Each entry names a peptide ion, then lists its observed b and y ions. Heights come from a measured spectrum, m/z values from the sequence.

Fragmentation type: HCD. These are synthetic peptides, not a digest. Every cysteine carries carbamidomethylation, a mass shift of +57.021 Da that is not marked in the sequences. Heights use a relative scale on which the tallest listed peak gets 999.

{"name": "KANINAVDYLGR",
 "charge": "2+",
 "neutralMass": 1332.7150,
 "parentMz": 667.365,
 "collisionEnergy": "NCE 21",
 "mz": [200.139,232.140,427.266,508.288,603.317,612.346,623.315,722.383,793.420,826.442,907.463,1020.547,1102.589,1134.590,1205.627],
 "intensity": [159,73,397,999,276,114,357,342,445,860,664,104,93,399,537],
 "annotation": ["b2","y2","b4","y4","y11^2+","b6","y5","y6","y7","b8","y8","y9","b10","y10","y11"]}

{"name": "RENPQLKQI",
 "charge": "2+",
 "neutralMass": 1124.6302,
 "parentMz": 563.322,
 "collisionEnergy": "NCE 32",
 "mz": [132.102,260.160,286.151,313.156,388.255,400.194,497.775,625.305,738.389,866.484],
 "intensity": [38,155,48,59,91,197,521,411,617,999],
 "annotation": ["y1","y2","b2","b5^2+","y3","b3","b8^2+","b5","b6","b7"]}

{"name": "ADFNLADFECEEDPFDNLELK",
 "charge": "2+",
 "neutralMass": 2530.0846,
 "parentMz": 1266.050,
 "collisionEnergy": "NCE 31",
 "mz": [147.113,187.071,260.197,334.140,389.239,448.183,502.324,561.267,616.366,632.304,731.393,747.331,878.462,894.399,975.515,1023.442,1090.542,1183.472,1219.584,1348.627,1441.558,1508.657,1637.700,1784.768,1899.795],
 "intensity": [71,44,159,132,113,249,108,402,298,129,151,104,15,64,999,51,204,12,106,84,12,175,112,78,70],
 "annotation": ["y1","b2","y2","b3","y3","b4","y4","b5","y5","b6","y6","b7","y7","b8","y8","b9","y9","b10","y10","y11","b12","y12","y13","y14","y15"]}